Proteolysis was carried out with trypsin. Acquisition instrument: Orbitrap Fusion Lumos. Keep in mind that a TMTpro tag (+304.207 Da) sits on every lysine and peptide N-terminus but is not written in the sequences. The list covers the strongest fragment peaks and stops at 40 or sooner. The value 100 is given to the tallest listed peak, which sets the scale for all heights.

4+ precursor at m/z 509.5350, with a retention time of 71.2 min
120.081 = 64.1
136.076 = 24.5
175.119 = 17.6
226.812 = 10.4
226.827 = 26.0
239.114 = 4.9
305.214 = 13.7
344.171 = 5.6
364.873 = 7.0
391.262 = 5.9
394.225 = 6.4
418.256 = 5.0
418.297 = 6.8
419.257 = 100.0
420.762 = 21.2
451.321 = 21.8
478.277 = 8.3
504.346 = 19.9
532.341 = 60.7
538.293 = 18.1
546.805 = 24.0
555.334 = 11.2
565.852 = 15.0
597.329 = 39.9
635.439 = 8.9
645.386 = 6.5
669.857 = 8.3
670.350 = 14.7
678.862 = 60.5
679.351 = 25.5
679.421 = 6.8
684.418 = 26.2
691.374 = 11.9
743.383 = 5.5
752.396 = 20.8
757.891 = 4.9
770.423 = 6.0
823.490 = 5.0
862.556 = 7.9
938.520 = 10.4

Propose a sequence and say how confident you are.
{"NIFYTHDRPLLWR": "confident"}

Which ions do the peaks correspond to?
y1	175.119
y5	684.418
y6 2+	420.762
y7 2+	478.277
y8 2+	546.805
y8 3+	364.873
y9 2+	597.329
y10 2+	678.862
y11 2+	752.396
b1	419.257
b2	532.341
y2-NH3	344.171
y6-NH3	823.490
y7-NH3	938.520
y8-NH3 2+	538.293
y10-H2O 2+	669.857
y10-NH3 2+	670.350
a1	391.262
a2	504.346
int TH	239.114
imm. F	120.081
imm. Y	136.076
intact tag	305.214

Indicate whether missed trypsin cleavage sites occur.
No missed sites.

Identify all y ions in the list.
y1, y5, y6, y7, y8, y9, y10 and y11.

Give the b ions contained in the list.
b1 and b2.

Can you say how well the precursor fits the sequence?
Computed m/z 509.5354, giving -0.7 ppm error.